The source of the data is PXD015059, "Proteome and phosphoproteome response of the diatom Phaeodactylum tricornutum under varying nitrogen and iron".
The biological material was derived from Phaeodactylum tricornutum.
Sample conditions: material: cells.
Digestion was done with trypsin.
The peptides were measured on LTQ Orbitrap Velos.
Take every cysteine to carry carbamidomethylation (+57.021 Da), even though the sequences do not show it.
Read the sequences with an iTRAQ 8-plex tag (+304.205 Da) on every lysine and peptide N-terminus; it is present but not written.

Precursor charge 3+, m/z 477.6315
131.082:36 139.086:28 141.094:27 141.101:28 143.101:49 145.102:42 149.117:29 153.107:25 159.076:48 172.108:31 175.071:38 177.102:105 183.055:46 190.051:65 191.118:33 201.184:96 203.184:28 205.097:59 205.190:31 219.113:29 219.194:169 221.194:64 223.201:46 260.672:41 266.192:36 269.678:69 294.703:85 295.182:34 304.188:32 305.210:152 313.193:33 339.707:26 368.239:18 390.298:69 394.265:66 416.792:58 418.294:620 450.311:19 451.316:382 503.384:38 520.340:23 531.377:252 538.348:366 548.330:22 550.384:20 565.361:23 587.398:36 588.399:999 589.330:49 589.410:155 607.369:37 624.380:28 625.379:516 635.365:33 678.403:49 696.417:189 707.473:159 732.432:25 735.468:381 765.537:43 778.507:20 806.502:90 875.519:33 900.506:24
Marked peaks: 451.32 (y1 +K) | 538.35 (y2 +S) | 269.68 (y2++) | 625.38 (y3 +S) | 313.19 (y3++) | 696.42 (y4 +A) | 900.51 (y6 +GF) | 418.29 (b1 +L) | 531.38 (b2 +L) | 588.40 (b3 +G) | 735.47 (b4 +F) | 806.50 (b5 +A) | 520.34 (y2-H2O) | 260.67 (y2-H2O++) | 607.37 (y3-H2O) | 304.19 (y3-H2O++) | 678.40 (y4-H2O) | 339.71 (y4-H2O++) | 875.52 (b6-H2O) | 390.30 (a1) | 503.38 (a2) | 707.47 (a4) | 778.51 (a5) | 131.08 (int AS-CO) | 159.08 (int AS) | 175.07 (int SS) | 177.10 (int GF-CO) | 191.12 (int FA-CO) | 205.10 (int GF) | 219.11 (int FA) | 305.21 (cleaved tag)
Hits:
* LLGFASSK - firm
Elemental formula: C52[13C]14H111N15[15N]2O17
Calculated mass: 1429.8754 Da
Error: -1.9 ppm
Protein match: Uncharacterized protein (PHATRDRAFT_48338, B7G6S7)
Organism: Phaeodactylum tricornutum
Neutral mass: 1429.873 Da
Order not fixed by the main ion series: none